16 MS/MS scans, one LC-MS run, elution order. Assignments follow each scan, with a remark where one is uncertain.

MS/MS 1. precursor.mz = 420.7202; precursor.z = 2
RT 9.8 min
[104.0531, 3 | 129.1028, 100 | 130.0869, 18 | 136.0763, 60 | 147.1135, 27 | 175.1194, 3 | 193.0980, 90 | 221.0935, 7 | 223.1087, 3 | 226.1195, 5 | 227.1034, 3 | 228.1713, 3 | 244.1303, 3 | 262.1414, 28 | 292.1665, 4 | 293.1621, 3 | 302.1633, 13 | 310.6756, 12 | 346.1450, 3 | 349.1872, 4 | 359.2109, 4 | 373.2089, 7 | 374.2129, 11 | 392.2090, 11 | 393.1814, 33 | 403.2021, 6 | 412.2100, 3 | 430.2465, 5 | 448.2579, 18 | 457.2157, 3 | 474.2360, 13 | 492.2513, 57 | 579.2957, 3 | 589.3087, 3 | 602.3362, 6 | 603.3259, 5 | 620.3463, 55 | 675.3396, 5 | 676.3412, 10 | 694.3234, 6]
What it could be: {"GYKVMDK": "99%"}
Annotated peaks: 129.1028 -> y1-18, 193.0980 -> a2, 136.0763 -> Imm-Y, 492.2513 -> y4, 620.3463 -> y5, 393.1814 -> y3, 262.1414 -> y2, 147.1135 -> y1, 448.2579 -> b4, 130.0869 -> y1-17, 302.1633 -> y5-17(2+), 474.2360 -> y4-18, 310.6756 -> y5(2+), 392.2090 -> y6(2+), 221.0935 -> b2, 602.3362 -> y5-18, 694.3234 -> b6, 430.2465 -> b4-18, 603.3259 -> y5-17, 292.1665 -> internal-YK, 359.2109 -> internal-KVM, 349.1872 -> b3, 346.1450 -> internal-VMD, 244.1303 -> y2-18, 579.2957 -> b5, 412.2100 -> prec-17(2+), 104.0531 -> Imm-M, 228.1713 -> internal-KV

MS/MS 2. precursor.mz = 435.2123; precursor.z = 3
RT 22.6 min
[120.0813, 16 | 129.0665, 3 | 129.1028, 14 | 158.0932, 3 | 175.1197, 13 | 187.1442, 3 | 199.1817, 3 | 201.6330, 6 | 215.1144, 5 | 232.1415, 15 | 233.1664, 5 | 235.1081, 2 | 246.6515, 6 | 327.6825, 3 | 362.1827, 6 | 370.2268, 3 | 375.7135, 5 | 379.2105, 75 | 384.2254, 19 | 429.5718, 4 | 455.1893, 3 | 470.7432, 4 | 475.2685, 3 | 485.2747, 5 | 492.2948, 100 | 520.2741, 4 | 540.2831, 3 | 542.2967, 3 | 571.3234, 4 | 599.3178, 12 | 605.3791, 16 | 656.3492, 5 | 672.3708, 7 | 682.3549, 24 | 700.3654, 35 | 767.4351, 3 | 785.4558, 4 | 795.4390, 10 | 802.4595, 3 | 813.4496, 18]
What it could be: {"TDFSSFVHAHR": "45%"}
Annotated peaks: 120.0813 -> Imm-F, 175.1197 -> y1, 520.2741 -> y4, 470.7432 -> y8(2+), 158.0932 -> y1-17

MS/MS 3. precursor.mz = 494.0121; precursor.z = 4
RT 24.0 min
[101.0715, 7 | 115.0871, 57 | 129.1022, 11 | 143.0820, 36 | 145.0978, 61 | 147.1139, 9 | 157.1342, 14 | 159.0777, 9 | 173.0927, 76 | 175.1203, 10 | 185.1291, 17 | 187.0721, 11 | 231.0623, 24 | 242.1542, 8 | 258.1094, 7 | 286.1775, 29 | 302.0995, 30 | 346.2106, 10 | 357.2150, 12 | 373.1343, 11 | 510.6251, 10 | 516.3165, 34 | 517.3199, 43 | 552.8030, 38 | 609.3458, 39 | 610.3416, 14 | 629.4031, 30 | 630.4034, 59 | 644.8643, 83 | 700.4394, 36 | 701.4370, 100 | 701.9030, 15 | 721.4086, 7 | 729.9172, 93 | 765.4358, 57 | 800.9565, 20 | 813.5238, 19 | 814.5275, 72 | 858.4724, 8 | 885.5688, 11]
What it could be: not identified

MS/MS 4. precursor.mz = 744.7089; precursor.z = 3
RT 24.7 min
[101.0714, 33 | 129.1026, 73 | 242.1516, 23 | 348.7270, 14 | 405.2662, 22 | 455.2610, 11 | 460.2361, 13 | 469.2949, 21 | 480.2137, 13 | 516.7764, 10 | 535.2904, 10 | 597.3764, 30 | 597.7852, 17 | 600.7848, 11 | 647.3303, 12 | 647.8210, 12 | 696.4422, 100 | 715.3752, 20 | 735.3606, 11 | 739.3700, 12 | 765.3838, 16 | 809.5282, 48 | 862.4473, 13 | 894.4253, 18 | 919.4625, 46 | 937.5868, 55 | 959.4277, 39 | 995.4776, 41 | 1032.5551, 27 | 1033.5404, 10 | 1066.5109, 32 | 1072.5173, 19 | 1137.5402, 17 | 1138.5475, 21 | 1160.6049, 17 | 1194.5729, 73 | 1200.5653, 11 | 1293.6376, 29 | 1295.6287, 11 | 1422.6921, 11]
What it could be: {"T[Dehydrated]PERDGYSAIQLGFGEKPER": "15%", "TPERDGYS[Dehydrated]AIQLGFGEKPER": "10%", "TPERD[Dehydrated]GYSAIQLGFGEKPER": "10%", "TPE[Dehydrated]RDGYSAIQLGFGEKPER": "5%"}
Annotated peaks for the leading candidate: 919.4625 -> y8, 959.4277 -> b9, 101.0714 -> Imm-Q, 1066.5109 -> y19-17(2+), 1032.5551 -> y9, 715.3752 -> y6, 1072.5173 -> b10, 1160.6049 -> y10, 480.2137 -> b9(2+), 862.4473 -> y7, 460.2361 -> y8(2+), 1295.6287 -> b12-18, 1200.5653 -> b11, 600.7848 -> b11(2+), 516.7764 -> y9(2+)

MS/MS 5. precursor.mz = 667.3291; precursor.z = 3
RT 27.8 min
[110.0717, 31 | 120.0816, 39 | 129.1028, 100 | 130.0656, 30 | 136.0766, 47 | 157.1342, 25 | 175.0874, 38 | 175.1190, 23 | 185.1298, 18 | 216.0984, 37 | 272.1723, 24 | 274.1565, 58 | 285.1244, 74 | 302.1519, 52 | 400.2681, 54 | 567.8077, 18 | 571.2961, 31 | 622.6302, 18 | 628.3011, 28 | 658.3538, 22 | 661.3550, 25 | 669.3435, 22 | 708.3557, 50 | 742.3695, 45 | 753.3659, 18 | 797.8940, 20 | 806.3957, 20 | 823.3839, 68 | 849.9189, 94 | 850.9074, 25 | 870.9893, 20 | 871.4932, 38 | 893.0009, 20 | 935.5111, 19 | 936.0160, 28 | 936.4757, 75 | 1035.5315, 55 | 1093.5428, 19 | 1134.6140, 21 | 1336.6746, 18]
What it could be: {"VW[Oxidation]SQFSDVVIDHANNPR": "75%"}
Annotated peaks: 849.9189 -> y15(2+), 936.4757 -> y8, 823.3839 -> y7, 274.1565 -> a2, 1035.5315 -> y9, 302.1519 -> b2, 708.3557 -> y6, 742.3695 -> y13(2+), 120.0816 -> Imm-F, 216.0984 -> internal-SQ, 110.0717 -> Imm-H, 571.2961 -> y5, 272.1723 -> y2, 175.1190 -> y1, 1134.6140 -> y10, 797.8940 -> y14-17(2+), 806.3957 -> y14(2+), 567.8077 -> y10(2+), 1336.6746 -> y12

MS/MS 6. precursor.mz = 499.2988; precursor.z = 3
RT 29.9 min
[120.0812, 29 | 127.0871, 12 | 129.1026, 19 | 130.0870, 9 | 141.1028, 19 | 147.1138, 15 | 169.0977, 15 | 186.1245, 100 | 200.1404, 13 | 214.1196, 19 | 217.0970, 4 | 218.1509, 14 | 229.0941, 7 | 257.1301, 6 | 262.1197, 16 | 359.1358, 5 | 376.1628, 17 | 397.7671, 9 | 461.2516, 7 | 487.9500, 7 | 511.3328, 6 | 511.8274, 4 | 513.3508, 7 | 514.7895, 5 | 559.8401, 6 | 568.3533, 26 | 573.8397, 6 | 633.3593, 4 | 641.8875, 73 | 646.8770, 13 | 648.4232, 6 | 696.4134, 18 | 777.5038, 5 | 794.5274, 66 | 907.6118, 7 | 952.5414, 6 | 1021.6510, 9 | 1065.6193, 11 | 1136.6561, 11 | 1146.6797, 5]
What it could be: {"NVFNNIPRPLLAK": "99%"}
Annotated peaks: 186.1245 -> a2, 641.8875 -> y11(2+), 794.5274 -> y7, 120.0812 -> Imm-F, 568.3533 -> y10(2+), 214.1196 -> b2, 129.1026 -> y1-18, 376.1628 -> internal-FNN, 262.1197 -> internal-FN, 147.1138 -> y1, 218.1509 -> y2, 200.1404 -> y2-18, 397.7671 -> y7(2+), 130.0870 -> y1-17, 1021.6510 -> y9, 907.6118 -> y8, 229.0941 -> internal-NN, 511.3328 -> y9(2+), 648.4232 -> internal-PRPLLA, 559.8401 -> y10-17(2+), 777.5038 -> y7-17

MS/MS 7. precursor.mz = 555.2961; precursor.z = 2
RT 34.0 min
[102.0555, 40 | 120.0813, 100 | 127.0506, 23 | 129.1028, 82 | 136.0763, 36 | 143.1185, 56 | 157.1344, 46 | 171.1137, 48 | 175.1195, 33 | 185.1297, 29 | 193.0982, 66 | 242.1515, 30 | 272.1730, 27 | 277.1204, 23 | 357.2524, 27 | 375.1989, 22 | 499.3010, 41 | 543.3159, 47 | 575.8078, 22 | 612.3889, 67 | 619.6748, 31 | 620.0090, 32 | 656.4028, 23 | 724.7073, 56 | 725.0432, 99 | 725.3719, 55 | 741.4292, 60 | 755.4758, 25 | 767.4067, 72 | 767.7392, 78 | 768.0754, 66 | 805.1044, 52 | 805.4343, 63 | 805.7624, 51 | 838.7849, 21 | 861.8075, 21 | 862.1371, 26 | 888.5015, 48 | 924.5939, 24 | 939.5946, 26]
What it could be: {"GYFEINLPR selected as M+1": "99%"}
Annotated peaks: 120.0813 -> Imm-F, 612.3889 -> y5, 193.0982 -> a2, 741.4292 -> y6, 888.5015 -> y7, 499.3010 -> y4, 102.0555 -> Imm-E, 136.0763 -> Imm-Y, 175.1195 -> y1, 272.1730 -> y2

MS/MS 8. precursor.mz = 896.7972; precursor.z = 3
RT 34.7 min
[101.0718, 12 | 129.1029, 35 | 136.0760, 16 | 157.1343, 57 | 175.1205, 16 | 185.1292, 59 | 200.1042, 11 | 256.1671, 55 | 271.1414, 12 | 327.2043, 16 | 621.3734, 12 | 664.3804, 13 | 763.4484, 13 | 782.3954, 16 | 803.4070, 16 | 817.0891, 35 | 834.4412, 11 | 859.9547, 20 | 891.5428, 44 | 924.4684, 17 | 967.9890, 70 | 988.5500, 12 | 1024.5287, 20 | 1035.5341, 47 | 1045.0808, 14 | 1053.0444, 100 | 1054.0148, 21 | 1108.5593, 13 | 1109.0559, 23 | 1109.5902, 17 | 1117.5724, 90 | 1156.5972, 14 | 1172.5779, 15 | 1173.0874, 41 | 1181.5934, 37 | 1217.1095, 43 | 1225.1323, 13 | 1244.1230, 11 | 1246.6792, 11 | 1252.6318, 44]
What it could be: {"ALAAQEGISELTEEHW[Dioxidation]KVVNYLR": "85%"}
Annotated peaks: 1053.0444 -> y17(2+), 1117.5724 -> y18(2+), 967.9890 -> y15(2+), 185.1292 -> b2, 157.1343 -> a2, 256.1671 -> b3, 1252.6318 -> y21(2+), 891.5428 -> y7, 1217.1095 -> y20(2+), 1173.0874 -> y19-17(2+), 1181.5934 -> y19(2+), 1109.0559 -> y18-17(2+), 1054.0148 -> b19-17(2+), 1024.5287 -> y16(2+), 859.9547 -> y13(2+), 924.4684 -> y14(2+), 803.4070 -> y12(2+), 327.2043 -> b4, 136.0760 -> Imm-Y, 175.1205 -> y1, 1172.5779 -> y19-18(2+), 1108.5593 -> y18-18(2+), 664.3804 -> y5, 763.4484 -> y6, 271.1414 -> internal-AAQ, 101.0718 -> Imm-Q, 200.1042 -> internal-AQ, 1246.6792 -> y9, 1244.1230 -> y21-17(2+)

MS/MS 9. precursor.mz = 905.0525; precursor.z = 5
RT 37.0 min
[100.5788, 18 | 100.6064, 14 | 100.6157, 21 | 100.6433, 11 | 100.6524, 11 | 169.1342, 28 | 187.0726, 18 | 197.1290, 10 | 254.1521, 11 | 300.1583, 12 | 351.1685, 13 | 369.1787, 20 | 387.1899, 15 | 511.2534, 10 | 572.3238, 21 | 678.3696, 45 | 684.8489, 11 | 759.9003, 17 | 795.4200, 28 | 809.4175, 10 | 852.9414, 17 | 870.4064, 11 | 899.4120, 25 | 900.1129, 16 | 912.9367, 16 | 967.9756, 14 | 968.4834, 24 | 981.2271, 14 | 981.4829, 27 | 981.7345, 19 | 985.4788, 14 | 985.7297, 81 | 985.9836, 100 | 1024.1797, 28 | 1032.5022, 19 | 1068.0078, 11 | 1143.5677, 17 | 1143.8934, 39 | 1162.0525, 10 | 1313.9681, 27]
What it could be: {"EGLSPVPAVNEPFDPAKHEAIMQEETDAYPDNTVIEELR[Methyl]R": "10%", "EGLSPVPAVNEPFDPAKHEAIMQEETDAYPDNTVIE[Methyl]ELRR": "10%", "EGLSPVPAVNEPFDPAKHEAIMQEETDAYPDNTVIEE[Methyl]LRR": "10%", "EGLSPVPAVNEPFDPAKHEAIMQEETDAYPD[Methyl]NTVIEELRR": "5%"}
Annotated peaks for the leading candidate: 678.3696 -> y11(2+), 1143.8934 -> y29(3+) iso1, 795.4200 -> y13(2+), 968.4834 -> y16(2+) iso1, 572.3238 -> y9(2+), 369.1787 -> b4-18, 1032.5022 -> y17(2+), 187.0726 -> b2, 1143.5677 -> y29(3+), 852.9414 -> y14(2+), 759.9003 -> y12(2+), 387.1899 -> b4, 967.9756 -> y16(2+), 300.1583 -> b3, 511.2534 -> internal-PAVNE, 1162.0525 -> y19(2+)

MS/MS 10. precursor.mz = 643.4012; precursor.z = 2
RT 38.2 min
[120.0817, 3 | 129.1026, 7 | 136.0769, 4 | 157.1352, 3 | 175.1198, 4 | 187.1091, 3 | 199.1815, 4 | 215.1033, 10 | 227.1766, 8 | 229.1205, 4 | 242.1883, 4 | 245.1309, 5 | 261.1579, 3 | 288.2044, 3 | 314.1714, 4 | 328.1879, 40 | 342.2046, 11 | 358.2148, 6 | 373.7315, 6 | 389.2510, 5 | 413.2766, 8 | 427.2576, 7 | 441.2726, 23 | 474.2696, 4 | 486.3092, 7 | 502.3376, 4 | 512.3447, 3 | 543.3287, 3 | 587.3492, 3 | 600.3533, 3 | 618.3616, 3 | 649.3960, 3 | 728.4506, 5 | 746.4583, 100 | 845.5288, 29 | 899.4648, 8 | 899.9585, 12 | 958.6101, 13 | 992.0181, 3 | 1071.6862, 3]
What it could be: {"VDLLVPFLKGGK": "99%"}
Annotated peaks: 746.4583 -> y7, 328.1879 -> b3, 845.5288 -> y8, 441.2726 -> b4, 958.6101 -> y9, 342.2046 -> internal-DLL, 215.1033 -> b2, 413.2766 -> a4, 227.1766 -> internal-LL, 129.1026 -> y1-18, 486.3092 -> internal-PFLK, 373.7315 -> y7(2+), 358.2148 -> internal-PFL, 245.1309 -> internal-PF, 389.2510 -> y4, 502.3376 -> y5, 242.1883 -> internal-LK, 199.1815 -> internal-LL-28, 229.1205 -> internal-DL, 649.3960 -> y6, 120.0817 -> Imm-F, 261.1579 -> y3, 187.1091 -> a2, 1071.6862 -> y10, 543.3287 -> internal-PFLKG, 600.3533 -> internal-PFLKGG

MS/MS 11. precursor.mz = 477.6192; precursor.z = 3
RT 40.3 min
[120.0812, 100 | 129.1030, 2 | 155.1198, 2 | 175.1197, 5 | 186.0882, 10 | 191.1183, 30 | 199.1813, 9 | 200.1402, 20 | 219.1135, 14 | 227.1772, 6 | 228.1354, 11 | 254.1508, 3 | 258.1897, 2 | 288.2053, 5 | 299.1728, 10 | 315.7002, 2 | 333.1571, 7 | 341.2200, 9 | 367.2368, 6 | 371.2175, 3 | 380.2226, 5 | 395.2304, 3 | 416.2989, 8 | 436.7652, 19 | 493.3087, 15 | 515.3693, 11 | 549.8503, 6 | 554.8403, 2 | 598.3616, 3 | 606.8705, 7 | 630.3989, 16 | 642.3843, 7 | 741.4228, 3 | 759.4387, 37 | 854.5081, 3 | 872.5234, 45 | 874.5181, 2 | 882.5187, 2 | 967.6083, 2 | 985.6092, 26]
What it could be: {"FANLLLEDVKIR": "99%"}
Annotated peaks: 120.0812 -> Imm-F, 872.5234 -> y7, 759.4387 -> y6, 191.1183 -> a2, 985.6092 -> y8, 200.1402 -> y3-17(2+), 436.7652 -> y7(2+), 630.3989 -> y5, 493.3087 -> y8(2+), 219.1135 -> b2, 228.1354 -> internal-NL, 515.3693 -> y4, 186.0882 -> internal-AN, 299.1728 -> internal-ANL, 199.1813 -> internal-LL-28, 341.2200 -> internal-NLL, 416.2989 -> y3, 333.1571 -> b3, 642.3843 -> y11(2+), 606.8705 -> y10(2+), 227.1772 -> internal-LL, 549.8503 -> y9(2+), 288.2053 -> y2, 175.1197 -> y1, 380.2226 -> y6(2+), 741.4228 -> y6-18, 598.3616 -> y10-17(2+), 371.2175 -> y6-18(2+), 854.5081 -> y7-18, 315.7002 -> y5(2+), 258.1897 -> y4(2+)

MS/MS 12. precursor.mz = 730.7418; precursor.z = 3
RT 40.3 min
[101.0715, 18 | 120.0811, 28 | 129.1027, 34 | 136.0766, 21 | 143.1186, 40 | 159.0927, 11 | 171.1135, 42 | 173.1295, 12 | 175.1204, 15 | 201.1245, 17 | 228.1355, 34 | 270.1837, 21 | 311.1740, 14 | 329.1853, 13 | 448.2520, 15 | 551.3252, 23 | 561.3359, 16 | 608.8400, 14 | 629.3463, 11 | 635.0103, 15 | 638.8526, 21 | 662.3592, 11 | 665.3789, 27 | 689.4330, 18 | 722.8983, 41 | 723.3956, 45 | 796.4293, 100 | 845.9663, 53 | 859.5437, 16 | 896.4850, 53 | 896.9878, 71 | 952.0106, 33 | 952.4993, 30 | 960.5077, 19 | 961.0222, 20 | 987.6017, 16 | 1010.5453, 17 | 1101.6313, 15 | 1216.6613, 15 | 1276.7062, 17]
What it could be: {"GIVQTVFDLDNGAGLKLTTAR selected as M+1": "98%"}
Annotated peaks: 796.4293 -> y15(2+), 896.9878 -> y17(2+) iso1, 845.9663 -> y16(2+), 896.4850 -> y17(2+), 723.3956 -> y14(2+) iso1, 171.1135 -> b2, 722.8983 -> y14(2+), 143.1186 -> a2, 228.1355 -> internal-VQ, 952.0106 -> y18-17(2+), 120.0811 -> Imm-F, 665.3789 -> y13(2+), 551.3252 -> y11(2+), 270.1837 -> b3, 960.5077 -> y18(2+), 101.0715 -> Imm-Q, 689.4330 -> y6, 201.1245 -> internal-TV, 987.6017 -> y10, 561.3359 -> y5, 859.5437 -> y8, 175.1204 -> y1, 1101.6313 -> y11, 448.2520 -> y4, 1216.6613 -> y12, 311.1740 -> internal-VQT-18, 608.8400 -> y12(2+), 329.1853 -> internal-VQT, 173.1295 -> internal-TV-28

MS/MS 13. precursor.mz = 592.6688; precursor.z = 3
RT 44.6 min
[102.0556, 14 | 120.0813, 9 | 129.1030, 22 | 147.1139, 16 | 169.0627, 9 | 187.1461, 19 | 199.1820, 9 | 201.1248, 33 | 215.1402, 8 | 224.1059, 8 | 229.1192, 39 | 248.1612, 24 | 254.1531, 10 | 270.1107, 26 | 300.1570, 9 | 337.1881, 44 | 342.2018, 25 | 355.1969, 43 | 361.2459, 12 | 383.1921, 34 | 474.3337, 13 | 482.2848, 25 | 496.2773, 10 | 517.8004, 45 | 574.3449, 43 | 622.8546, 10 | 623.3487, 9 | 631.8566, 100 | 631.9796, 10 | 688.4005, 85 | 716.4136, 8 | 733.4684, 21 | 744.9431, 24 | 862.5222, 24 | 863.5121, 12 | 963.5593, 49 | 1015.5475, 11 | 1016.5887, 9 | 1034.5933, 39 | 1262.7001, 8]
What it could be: no peptide assigned

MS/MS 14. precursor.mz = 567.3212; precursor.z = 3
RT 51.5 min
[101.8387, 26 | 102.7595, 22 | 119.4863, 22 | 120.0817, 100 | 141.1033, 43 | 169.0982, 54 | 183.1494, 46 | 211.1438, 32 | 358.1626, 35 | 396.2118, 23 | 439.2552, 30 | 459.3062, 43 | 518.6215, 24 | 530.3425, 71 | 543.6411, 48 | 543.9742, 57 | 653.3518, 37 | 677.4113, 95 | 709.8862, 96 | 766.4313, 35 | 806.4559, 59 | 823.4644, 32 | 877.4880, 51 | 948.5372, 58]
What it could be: {"APIIDELAAEFAGRVK": "99%"}
Annotated peaks: 120.0817 -> Imm-F, 709.8862 -> y13(2+), 677.4113 -> y6, 530.3425 -> y5, 806.4559 -> y7, 948.5372 -> y9, 543.9742 -> y15(3+) iso1, 169.0982 -> b2, 877.4880 -> y8, 543.6411 -> y15(3+), 183.1494 -> internal-PI-28, 459.3062 -> y4, 141.1033 -> a2, 653.3518 -> y12(2+), 766.4313 -> y14(2+), 358.1626 -> internal-IDE, 823.4644 -> b8, 211.1438 -> internal-PI, 439.2552 -> y8(2+)

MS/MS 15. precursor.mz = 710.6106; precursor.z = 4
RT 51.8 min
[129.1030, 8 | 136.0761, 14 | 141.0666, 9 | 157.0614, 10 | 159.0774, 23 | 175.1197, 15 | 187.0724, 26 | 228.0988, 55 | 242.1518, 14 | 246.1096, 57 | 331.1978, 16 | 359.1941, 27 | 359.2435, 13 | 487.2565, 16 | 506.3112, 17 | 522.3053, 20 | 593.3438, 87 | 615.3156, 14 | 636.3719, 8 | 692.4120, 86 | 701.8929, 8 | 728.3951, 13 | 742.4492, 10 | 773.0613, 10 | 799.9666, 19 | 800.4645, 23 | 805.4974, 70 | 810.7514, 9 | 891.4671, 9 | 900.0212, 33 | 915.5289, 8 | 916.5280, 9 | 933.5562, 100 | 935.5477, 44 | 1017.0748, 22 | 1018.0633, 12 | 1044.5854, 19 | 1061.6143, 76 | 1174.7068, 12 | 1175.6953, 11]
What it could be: {"GEESTGDMYASIDLVVEKLEKQVE[Methyl]R": "15%", "GEESTGDMYASIDLVVEKLE[Methyl]KQVER": "15%", "GEESTGDMYASIDLVVEKLEK[Methyl]QVER": "10%"}
Annotated peaks for the leading candidate: 246.1096 -> internal-STG, 228.0988 -> internal-STG-18, 935.5477 -> y16(2+), 900.0212 -> y15(2+), 187.0724 -> b2, 159.0774 -> a2, 800.4645 -> y13(2+) iso1, 1017.0748 -> y17(2+), 799.9666 -> y13(2+), 175.1197 -> y1, 136.0761 -> Imm-Y, 742.4492 -> y12(2+), 916.5280 -> y7 iso1, 636.3719 -> y10(2+), 915.5289 -> y7

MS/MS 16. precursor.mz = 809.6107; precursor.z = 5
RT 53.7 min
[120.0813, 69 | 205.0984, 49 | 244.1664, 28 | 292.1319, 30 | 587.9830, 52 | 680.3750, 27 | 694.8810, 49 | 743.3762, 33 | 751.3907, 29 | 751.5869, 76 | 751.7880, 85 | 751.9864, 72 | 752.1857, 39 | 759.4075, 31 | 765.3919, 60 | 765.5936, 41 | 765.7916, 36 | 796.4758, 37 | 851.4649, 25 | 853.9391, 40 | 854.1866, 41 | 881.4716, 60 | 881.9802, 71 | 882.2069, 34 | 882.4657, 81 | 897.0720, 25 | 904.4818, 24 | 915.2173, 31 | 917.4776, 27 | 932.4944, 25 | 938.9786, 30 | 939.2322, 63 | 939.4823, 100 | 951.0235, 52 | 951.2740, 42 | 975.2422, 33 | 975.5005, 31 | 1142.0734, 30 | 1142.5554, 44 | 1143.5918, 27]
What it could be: {"FGSPMITNDGVTIAREIELTDPFENMGAQLVKEVATK and a sodium ion in place of a proton (+21.982 Da), position not fixed by the fragments": "40%"}
Annotated peaks: 751.7880 -> y34(5+) iso2, 751.5869 -> y34(5+) iso1, 751.9864 -> y34(5+) iso3, 881.9802 -> y16(2+) iso1, 120.0813 -> Imm-F, 881.4716 -> y16(2+), 587.9830 -> y16(3+), 205.0984 -> b2, 694.8810 -> y13(2+), 759.4075 -> y14(2+), 1142.0734 -> b21(2+), 292.1319 -> b3, 938.9786 -> y17(2+), 751.3907 -> y34(5+)

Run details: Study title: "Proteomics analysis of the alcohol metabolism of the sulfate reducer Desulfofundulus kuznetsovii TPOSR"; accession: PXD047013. The material is from Desulfofundulus sp. TPOSR. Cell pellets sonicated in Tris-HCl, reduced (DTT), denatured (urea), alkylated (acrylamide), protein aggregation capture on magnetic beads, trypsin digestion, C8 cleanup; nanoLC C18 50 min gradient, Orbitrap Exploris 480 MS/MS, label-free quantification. Sample details: strain: TPOSR (DSM 110707); genome: GCF_011393055.1; material: cells; treatment: lactate (20 mM) as electron donor; time: mid-exponential phase. Cleavage enzyme: trypsin. Instrument used: Orbitrap Exploris 480. Fragmentation used: HCD.